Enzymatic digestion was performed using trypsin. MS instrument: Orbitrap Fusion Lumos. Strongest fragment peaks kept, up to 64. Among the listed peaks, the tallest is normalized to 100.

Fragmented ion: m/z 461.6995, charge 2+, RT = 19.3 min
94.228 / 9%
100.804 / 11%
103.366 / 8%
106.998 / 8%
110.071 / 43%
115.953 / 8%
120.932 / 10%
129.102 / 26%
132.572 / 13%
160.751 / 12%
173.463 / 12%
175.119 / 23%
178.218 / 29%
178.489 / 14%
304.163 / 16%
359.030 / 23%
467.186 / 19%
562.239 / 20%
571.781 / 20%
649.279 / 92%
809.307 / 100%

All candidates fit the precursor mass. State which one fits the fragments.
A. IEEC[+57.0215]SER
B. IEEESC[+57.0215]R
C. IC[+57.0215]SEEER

Chosen: C (IC[+57.0215]SEEER).

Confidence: 99%
Identified fragments:
* 175.119 = y1
* 304.163 = y2
* 562.239 = y4
* 649.279 = y5
* 809.307 = y6